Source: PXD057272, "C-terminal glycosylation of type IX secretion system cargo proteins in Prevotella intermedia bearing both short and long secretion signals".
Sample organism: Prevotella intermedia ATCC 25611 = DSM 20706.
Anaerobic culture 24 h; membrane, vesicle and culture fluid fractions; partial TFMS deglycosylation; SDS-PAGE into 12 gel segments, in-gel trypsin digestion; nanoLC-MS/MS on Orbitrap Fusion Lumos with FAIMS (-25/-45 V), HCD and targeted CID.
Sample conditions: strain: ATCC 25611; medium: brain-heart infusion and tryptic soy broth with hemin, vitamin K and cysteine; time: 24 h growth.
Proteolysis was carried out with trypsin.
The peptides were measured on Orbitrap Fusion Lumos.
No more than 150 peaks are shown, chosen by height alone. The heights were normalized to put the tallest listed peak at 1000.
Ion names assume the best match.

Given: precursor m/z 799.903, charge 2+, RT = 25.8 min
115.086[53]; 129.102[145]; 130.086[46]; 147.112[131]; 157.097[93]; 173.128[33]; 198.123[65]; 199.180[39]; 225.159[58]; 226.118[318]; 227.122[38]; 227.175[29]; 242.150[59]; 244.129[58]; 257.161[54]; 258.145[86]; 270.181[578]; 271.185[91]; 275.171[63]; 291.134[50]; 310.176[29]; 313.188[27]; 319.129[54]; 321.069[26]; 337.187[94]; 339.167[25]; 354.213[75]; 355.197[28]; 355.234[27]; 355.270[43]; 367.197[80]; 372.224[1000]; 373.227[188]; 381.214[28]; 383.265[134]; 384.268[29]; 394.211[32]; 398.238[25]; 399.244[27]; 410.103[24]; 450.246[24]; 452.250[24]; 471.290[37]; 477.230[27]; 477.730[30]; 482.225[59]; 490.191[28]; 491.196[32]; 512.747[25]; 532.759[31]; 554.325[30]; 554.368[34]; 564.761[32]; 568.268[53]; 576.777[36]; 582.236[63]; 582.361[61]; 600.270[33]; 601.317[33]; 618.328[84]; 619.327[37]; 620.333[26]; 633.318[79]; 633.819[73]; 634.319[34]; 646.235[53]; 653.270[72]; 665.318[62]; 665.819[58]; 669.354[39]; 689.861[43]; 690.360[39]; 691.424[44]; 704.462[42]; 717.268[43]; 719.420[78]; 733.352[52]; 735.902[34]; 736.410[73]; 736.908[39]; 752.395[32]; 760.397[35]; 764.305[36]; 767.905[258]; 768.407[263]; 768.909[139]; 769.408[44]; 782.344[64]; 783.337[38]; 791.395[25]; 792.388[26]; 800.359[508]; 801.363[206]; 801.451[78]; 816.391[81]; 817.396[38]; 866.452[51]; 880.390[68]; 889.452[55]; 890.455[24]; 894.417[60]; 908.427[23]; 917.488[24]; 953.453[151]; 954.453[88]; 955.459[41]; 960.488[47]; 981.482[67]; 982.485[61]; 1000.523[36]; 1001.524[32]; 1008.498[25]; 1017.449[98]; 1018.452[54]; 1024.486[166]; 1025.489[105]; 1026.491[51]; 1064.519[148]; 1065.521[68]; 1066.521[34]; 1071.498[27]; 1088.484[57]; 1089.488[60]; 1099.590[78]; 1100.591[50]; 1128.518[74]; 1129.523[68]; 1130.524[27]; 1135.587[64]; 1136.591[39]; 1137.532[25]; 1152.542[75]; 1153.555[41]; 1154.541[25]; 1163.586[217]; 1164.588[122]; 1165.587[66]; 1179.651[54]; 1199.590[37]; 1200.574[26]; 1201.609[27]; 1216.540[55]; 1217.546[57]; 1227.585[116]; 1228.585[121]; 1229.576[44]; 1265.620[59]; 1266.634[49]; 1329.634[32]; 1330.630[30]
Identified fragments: 147.112 y1, 275.171 y2, 372.224 y3, 471.290 y4, 618.328 y5, 733.352 y6, 880.390 y7, 1017.449 y8, 1088.484 y9, 1216.540 y10, 1329.634 y11, 665.318 y11 2+, 157.097 b2, 270.181 b3, 383.265 b4, 582.361 b6, 719.420 b7, 866.452 b8, 981.482 b9, 1128.518 b10, 564.761 b10 2+, 1227.585 b11, 130.086 y1-NH3, 257.161 y2-H2O, 258.145 y2-NH3, 354.213 y3-H2O, 355.197 y3-NH3, 554.325 y5-CH4SO, 669.354 y6-CH4SO, 816.391 y7-CH4SO, 953.453 y8-CH4SO, 1024.486 y9-CH4SO, 1152.542 y10-CH4SO, 633.318 y11-CH4SO 2+, 917.488 b9-CH4SO, 1064.519 b10-CH4SO, 1163.586 b11-CH4SO, 129.102 a2, 355.270 a4, 554.368 a6, 691.424 a7, 1199.590 a11, 767.905 precursor-CH4SO 2+, 791.395 precursor-NH3 2+, 198.123 int. PQ-CO, 199.180 int. IL-CO, 226.118 int. PQ, 227.175 int. IL, 242.150 int. LQ, 313.188 int. LQA, 355.234 int. ILQ, 410.103 int. M(+15.99)DM(+15.99), 450.246 int. LQAH, 227.122 int. PQ isotope, 271.185 b3 isotope, 373.227 y3 isotope, 384.268 b4 isotope, 619.327 y5 isotope, 620.333 y5 2nd isotope, 633.819 y11-CH4SO 2+ isotope, 634.319 y11-CH4SO 2+ 2nd isotope, 665.819 y11 2+ isotope, 768.407 precursor-CH4SO 2+ isotope, 768.909 precursor-CH4SO 2+ 2nd isotope, 769.408 precursor-CH4SO 2+ 3rd isotope, 817.396 y7-CH4SO isotope, 954.453 y8-CH4SO isotope, 955.459 y8-CH4SO 2nd isotope, 982.485 b9 isotope, 1018.452 y8 isotope, 1025.489 y9-CH4SO isotope, 1026.491 y9-CH4SO 2nd isotope, 1065.521 b10-CH4SO isotope, 1066.521 b10-CH4SO 2nd isotope, 1089.488 y9 isotope, 1129.523 b10 isotope, 1130.524 b10 2nd isotope, 1153.555 y10-CH4SO isotope, 1164.588 b11-CH4SO isotope, 1165.587 b11-CH4SO 2nd isotope, 1217.546 y10 isotope, 1228.585 b11 isotope, 1330.630 y11 isotope
Proposed sequence: GVILQAHM(+15.99)DM(+15.99)VPQK (0.99)
Backbone bonds with an ion: 12 of 13 | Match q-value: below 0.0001 | Order taken from the database: G1-V2